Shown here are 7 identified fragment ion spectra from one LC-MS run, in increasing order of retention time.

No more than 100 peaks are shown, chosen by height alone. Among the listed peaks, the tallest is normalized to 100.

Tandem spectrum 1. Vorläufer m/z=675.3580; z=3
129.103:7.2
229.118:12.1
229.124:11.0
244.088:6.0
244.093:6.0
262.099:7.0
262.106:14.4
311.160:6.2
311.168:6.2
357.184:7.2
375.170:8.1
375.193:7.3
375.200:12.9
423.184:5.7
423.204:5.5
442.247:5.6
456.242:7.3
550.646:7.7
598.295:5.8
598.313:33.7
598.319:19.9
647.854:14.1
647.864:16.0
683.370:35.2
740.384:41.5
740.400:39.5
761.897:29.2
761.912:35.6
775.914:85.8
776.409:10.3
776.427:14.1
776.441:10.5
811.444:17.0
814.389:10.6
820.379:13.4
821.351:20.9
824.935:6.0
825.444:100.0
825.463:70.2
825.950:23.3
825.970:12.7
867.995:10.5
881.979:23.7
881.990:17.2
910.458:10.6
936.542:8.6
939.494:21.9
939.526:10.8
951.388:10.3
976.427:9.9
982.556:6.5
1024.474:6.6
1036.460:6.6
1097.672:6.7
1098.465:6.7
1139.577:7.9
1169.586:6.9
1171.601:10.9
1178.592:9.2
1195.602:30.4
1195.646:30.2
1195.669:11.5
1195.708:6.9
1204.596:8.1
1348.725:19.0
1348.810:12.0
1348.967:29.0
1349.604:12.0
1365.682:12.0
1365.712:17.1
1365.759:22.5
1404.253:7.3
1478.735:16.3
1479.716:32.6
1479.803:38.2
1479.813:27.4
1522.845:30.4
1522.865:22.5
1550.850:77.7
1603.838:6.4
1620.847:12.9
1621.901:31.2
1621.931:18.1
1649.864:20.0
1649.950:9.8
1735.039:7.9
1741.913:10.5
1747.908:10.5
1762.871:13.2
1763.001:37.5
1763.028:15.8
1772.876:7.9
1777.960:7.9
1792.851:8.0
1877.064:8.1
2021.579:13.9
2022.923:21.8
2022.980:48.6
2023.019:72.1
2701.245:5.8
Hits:
1. KPRPTRAEGSDVANAVLDGA (prob. 90%)
What each peak is: 825.444 (b16²⁺); 775.914 (b15²⁺); 740.384 (b14²⁺); 683.370 (b13²⁺); 598.313 (b11²⁺); 1195.602 (b11); 881.979 (b17²⁺); 825.950 (b16²⁺+i); 939.494 (b18²⁺); 1649.864 (b16); 1348.725 (b13-NH3); 1365.712 (b13); 811.444 (y9-H2O); 262.106 (y3); 647.854 (b12²⁺); 776.409 (b15²⁺+i); 1178.592 (b11-NH3); 936.542 (b8); 375.193 (y4); 456.242 (y5-H2O); 357.184 (y4-H2O); 244.093 (y3-H2O)

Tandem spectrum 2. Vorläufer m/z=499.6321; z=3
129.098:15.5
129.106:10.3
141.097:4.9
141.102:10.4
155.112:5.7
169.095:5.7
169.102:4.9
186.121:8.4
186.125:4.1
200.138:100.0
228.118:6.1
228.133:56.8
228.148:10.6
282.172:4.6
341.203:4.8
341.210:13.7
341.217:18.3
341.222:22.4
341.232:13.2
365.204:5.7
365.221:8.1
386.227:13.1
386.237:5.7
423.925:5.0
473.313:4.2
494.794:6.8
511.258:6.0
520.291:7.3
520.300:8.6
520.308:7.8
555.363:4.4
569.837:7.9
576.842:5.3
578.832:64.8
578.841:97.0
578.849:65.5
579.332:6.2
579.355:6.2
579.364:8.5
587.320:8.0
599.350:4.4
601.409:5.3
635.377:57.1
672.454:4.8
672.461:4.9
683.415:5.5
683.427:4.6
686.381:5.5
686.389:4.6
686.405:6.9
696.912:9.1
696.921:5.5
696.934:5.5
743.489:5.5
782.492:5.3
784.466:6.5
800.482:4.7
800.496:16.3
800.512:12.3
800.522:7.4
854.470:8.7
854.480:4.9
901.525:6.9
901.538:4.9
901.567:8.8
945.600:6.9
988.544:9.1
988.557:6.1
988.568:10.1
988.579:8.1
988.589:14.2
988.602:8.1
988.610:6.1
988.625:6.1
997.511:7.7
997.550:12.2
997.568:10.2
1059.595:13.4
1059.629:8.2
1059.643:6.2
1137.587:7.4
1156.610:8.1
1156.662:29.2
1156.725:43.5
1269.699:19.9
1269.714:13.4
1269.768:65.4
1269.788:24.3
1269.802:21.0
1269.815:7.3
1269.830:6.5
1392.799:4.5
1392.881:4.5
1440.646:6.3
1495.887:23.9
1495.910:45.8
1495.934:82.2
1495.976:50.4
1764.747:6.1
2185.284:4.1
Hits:
1. NIIPASTGAAKAVGKV (prob. 99%)
What each peak is: 200.138 (a2); 578.841 (y13²⁺); 1269.768 (y14); 635.377 (y14²⁺); 228.133 (b2); 1156.662 (y13); 341.217 (b3); 800.496 (y9); 386.227 (y13³⁺); 1059.629 (y12); 988.579 (y11); 569.837 (y13-H2O²⁺); 494.794 (y11²⁺); 743.489 (y8); 683.415 (y15-NH3²⁺); 601.409 (y6); 423.925 (y14³⁺); 901.538 (y10); 672.454 (y7); 473.313 (y5)

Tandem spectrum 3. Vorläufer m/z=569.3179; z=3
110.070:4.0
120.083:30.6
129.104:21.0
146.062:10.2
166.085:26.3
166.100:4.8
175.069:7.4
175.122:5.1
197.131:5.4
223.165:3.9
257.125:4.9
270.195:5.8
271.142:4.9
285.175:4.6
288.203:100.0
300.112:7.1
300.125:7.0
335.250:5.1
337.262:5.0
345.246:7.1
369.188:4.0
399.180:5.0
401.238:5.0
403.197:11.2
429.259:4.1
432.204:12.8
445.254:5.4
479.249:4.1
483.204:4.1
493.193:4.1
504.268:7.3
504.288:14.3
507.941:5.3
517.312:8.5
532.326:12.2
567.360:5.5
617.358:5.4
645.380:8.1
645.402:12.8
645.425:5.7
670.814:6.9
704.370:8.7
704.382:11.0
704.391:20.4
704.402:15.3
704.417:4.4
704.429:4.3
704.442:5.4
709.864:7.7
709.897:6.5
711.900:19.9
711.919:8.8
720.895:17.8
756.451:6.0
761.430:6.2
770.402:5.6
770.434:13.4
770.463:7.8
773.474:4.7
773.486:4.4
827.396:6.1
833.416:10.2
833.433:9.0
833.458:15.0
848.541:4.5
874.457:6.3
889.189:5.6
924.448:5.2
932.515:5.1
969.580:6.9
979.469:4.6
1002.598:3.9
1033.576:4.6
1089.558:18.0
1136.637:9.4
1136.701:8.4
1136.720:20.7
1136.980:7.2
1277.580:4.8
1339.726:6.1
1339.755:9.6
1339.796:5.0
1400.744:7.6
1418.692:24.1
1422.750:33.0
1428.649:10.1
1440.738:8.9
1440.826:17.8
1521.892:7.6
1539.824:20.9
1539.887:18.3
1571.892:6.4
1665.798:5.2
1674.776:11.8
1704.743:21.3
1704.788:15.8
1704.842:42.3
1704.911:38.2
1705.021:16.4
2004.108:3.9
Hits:
1. SSKEIKTVESITDIR (prob. 99%)
What each peak is: 288.203 (y2); 704.391 (y6); 1089.558 (b10); 432.204 (b4); 833.433 (y7); 709.864 (b13²⁺); 1400.744 (b13-H2O); 175.069 (b2); 504.268 (y4); 617.358 (y5); 932.515 (y8); 175.122 (y1)

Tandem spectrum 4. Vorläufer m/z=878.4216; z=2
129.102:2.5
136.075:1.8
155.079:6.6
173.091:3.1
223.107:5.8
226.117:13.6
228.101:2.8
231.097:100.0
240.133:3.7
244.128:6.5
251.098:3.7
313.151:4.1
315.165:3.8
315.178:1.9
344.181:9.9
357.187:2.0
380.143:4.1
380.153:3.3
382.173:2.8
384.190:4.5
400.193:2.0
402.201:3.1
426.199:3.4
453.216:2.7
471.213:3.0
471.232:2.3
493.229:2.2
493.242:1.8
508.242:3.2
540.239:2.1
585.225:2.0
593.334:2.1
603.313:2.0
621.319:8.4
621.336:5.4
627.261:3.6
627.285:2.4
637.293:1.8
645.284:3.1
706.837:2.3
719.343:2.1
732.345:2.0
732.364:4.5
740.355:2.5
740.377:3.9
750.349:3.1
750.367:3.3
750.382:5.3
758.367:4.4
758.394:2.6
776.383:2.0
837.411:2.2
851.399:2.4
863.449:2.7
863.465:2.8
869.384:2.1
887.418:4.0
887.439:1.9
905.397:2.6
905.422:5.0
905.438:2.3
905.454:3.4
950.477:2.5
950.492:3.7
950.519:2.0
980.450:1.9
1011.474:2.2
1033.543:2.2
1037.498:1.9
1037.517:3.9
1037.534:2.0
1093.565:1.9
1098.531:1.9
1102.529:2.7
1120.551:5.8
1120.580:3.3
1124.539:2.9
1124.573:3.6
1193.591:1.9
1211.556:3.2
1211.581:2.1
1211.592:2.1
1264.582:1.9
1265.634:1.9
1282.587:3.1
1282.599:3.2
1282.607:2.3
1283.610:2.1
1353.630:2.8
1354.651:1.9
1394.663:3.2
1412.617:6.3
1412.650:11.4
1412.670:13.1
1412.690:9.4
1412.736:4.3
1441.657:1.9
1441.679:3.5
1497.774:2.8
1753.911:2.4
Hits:
1. ATAASSSSLEKSYELPD (prob. 99%)
What each peak is: 231.097 (y2); 226.117 (b3-H2O); 1412.650 (b14); 344.181 (y3); 155.079 (b2-H2O); 244.128 (b3); 1120.551 (b12); 905.422 (b10); 384.190 (b5-H2O); 758.367 (b9-H2O); 380.143 (int(SYE)); 887.418 (b10-H2O); 315.165 (b4); 1441.679 (y13); 1394.663 (b14-H2O); 508.242 (int(EKSY)); 173.091 (b2); 402.201 (b5); 645.284 (b8-H2O); 471.213 (b6-H2O); 1102.529 (b12-H2O); 851.399 (y7); 706.837 (b14²⁺); 493.229 (int(SYEL)); 776.383 (b9); 1354.651 (y12); 980.450 (y8); 136.075 (Imm-Y)

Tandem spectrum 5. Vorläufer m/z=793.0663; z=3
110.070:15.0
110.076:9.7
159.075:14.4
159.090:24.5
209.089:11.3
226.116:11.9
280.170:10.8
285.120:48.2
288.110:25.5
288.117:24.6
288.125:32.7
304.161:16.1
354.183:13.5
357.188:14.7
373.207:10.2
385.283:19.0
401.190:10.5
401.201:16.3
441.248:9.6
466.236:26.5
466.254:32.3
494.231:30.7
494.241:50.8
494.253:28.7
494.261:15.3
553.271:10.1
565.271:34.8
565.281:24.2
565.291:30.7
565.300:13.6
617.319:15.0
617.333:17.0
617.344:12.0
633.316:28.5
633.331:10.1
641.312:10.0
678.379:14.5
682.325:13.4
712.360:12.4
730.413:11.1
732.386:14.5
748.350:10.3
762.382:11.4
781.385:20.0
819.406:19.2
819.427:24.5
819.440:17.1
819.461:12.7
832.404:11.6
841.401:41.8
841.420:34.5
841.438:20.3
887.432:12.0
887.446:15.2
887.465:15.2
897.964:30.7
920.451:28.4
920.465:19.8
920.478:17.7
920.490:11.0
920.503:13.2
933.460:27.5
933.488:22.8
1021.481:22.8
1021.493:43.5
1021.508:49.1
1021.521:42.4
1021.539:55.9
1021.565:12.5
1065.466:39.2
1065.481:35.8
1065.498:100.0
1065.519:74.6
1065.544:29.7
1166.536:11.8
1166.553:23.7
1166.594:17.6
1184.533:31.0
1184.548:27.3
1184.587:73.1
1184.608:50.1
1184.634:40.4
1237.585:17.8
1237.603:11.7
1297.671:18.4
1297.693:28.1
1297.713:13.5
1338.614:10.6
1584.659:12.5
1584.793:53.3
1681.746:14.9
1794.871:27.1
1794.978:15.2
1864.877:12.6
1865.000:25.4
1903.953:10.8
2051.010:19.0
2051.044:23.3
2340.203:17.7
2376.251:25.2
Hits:
1. EPVWAIGTGKTATPQQAQEVHE (prob. 90%)
What each peak is: 1065.498 (y9); 1021.539 (b10-H2O); 494.241 (b4-H2O); 285.120 (y2); 841.420 (y16²⁺); 897.964 (y17²⁺); 933.460 (y18²⁺); 1794.871 (y17); 159.090 (Imm-W); 565.281 (b5-H2O); 1237.585 (y11); 110.070 (Imm-H); 1166.536 (y10); 832.404 (y16-H2O²⁺); 762.382 (y14²⁺); 209.089 (b2-H2O); 1338.614 (y12); 553.271 (int(PQQAQ))

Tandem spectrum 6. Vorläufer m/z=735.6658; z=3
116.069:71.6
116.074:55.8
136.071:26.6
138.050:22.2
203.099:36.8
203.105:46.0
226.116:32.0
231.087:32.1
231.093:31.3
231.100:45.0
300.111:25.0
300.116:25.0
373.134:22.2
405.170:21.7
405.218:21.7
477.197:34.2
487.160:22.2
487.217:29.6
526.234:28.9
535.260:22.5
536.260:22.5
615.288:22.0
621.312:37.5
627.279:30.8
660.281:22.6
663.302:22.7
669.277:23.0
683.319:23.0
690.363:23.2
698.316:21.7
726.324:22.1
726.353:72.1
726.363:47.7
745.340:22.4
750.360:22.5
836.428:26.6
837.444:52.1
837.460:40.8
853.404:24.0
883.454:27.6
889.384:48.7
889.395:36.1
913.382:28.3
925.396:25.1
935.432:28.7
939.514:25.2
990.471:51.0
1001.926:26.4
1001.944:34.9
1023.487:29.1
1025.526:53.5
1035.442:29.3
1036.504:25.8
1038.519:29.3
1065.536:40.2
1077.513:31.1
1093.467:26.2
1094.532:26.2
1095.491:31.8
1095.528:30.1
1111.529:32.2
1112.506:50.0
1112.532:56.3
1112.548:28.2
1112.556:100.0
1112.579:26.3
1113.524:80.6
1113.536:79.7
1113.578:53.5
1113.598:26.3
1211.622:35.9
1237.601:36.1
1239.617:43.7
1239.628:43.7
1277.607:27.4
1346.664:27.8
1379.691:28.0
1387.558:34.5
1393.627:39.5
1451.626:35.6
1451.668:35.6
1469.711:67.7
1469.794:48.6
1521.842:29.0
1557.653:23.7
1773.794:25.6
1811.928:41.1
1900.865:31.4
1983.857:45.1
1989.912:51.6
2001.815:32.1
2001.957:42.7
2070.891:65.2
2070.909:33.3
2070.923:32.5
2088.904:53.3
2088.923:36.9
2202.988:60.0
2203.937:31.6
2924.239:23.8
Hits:
1. TPQQGDVYTCQVEHTSLDSP (prob. 90%)
What each peak is: 726.353 (b7); 116.069 (y1); 1112.532 (y10); 990.471 (b9); 203.105 (y2); 889.395 (b8); 1001.944 (b18²⁺); 1095.491 (y10-NH3); 627.279 (b6); 1095.528 (y10-H2O+i); 935.432 (b17-H2O²⁺); 1093.467 (b10); 1094.532 (y10-H2O); 300.116 (y3-H2O)

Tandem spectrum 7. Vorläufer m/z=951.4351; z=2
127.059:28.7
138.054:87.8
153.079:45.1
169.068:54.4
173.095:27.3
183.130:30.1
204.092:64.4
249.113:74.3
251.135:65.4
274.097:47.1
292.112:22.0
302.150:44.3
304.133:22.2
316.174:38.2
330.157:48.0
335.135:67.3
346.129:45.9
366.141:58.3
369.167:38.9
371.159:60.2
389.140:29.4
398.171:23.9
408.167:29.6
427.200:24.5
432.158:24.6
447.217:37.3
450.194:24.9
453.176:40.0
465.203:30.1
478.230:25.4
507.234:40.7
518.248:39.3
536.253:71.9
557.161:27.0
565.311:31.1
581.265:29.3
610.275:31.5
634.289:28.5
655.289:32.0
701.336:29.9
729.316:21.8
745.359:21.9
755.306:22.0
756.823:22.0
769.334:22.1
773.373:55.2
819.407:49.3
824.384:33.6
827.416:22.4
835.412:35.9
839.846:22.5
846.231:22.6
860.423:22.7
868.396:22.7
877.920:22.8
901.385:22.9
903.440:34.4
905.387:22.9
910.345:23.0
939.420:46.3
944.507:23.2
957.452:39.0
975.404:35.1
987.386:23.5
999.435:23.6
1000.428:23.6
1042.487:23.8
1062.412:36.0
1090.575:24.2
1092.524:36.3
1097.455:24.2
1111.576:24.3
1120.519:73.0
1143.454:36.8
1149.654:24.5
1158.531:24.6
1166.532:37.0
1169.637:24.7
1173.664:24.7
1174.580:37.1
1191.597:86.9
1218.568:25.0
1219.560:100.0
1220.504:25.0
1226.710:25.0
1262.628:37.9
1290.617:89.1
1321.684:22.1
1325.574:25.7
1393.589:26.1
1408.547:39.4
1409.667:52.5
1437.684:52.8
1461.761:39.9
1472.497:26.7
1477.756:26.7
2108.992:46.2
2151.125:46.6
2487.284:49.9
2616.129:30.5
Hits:
1. DQGNRTTPSYVAFTDTE (prob. 90%)
What each peak is: 1219.560 (b11); 1290.617 (b12); 1191.597 (a11); 249.113 (y2); 1120.519 (b10); 773.373 (b7); 1437.684 (b13); 939.420 (b9-H2O); 346.129 (y3-H2O); 957.452 (b9); 1262.628 (a12); 1092.524 (a10); 655.289 (b6-NH3); 427.200 (b8-NH3²⁺); 877.920 (b16²⁺)

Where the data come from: Organism: Homo sapiens. Recorded for this sample: run type: fraction series; strain: IHW09052; material: HLA-homozygous B lymphoblastoid cells; medium: RPMI with 15% fetal bovine serum and sodium pyruvate; extract: HLA-DQ-bound peptides (SPVL3 antibody affinity eluate); fraction: RP-HPLC fraction 20. The peptides under study were measured in the absence of a protease digestion step. MS instrument: TripleTOF 5600.